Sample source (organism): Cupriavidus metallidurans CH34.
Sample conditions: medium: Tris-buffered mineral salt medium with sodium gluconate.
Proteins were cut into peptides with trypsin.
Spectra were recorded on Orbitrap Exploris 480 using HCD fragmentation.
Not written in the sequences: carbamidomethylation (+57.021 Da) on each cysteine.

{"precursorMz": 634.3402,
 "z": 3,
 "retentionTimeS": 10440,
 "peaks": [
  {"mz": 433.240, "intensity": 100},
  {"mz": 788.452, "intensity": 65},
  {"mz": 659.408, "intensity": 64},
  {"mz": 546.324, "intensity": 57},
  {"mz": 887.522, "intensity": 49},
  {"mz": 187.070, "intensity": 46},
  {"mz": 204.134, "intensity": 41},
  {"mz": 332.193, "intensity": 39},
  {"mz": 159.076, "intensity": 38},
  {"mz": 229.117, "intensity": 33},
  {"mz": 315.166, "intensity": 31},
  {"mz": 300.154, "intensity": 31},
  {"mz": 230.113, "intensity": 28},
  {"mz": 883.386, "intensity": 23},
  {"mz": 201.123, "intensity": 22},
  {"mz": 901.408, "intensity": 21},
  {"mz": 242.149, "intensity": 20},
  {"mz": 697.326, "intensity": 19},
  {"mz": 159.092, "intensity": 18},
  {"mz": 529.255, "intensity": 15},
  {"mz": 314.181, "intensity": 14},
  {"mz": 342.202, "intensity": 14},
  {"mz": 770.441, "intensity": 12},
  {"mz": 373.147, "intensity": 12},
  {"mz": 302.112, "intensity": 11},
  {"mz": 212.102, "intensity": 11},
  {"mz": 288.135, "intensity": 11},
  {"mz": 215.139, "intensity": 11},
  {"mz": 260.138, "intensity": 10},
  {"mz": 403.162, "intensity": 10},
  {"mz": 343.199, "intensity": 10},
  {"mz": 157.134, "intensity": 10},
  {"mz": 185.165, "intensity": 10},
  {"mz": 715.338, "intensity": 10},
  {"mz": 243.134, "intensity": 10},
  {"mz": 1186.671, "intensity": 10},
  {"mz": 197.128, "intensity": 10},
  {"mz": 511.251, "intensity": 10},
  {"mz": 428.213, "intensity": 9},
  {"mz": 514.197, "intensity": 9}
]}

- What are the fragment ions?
  159.076 a2 | 159.092 immonium W | 187.070 b2 | 197.128 int(LT-H2O) | 201.123 int(VE-CO) | 204.134 y2 | 212.102 int(QT-H2O) | 215.139 int(LT) | 229.117 int(VE) | 230.113 int(QT) | 242.149 int(LQ) | 243.134 int(EL) | 260.138 int(TW-CO) | 288.135 int(TW) | 300.154 b3 | 302.112 int(WD) | 314.181 y3-H2O | 315.166 y3-NH3 | 332.193 y3 | 342.202 int(IVE) | 343.199 int(LQT) | 403.162 int(TWD) | 428.213 b4 | 433.240 y4 | 511.251 b5-H2O | 529.255 b5 | 546.324 y5 | 659.408 y6 | 697.326 b6-H2O | 715.338 b6 | 770.441 y7-H2O | 788.452 y7 | 883.386 b8-H2O | 887.522 y8 | 901.408 b8 | 1186.671 y11

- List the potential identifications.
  {"DALQTWDAIVELLTQGK": "99%"}

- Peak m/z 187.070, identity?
  That peak, m/z 187.070, is b2: the first 2 residues (DA), charge 1+.

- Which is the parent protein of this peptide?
  Uncharacterized protein (Rmet_6523, D3DXW0), residues 16 to 32.

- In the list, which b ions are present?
  b2, b3, b4, b5, b6 and b8.

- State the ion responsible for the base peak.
  m/z 433.240, ion y4, the last 4 residues (TQGK), charge 1+.